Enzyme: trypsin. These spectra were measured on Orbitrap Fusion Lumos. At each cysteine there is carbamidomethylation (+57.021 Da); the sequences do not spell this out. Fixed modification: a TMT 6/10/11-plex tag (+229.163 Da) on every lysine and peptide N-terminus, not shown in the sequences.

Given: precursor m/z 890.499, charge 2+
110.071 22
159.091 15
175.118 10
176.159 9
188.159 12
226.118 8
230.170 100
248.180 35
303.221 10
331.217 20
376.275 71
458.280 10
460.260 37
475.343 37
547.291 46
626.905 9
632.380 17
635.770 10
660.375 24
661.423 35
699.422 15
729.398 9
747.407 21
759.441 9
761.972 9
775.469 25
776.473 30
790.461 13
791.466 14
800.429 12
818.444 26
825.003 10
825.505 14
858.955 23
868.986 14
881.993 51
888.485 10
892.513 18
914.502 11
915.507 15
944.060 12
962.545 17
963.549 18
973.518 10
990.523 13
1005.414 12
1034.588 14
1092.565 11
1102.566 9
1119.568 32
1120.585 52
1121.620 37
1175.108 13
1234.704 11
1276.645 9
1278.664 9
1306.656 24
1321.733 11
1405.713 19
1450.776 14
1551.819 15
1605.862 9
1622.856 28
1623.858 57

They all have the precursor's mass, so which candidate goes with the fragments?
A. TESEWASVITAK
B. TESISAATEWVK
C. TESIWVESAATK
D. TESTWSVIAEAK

Choose B, TESISAATEWVK.

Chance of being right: 0.99
Labelled peaks:
- 159.091: W immonium
- 230.170: cleaved tag
- 303.221: a1
- 331.217: b1
- 376.275: y1
- 460.260: b2
- 475.343: y2
- 547.291: b3
- 632.380: a4
- 660.375: b4
- 661.423: y3
- 729.398: b5-H2O
- 747.407: b5
- 790.461: y4
- 800.429: b6-H2O
- 818.444: b6
- 962.545: y6
- 963.549: y6+i
- 990.523: b8
- 1119.568: b9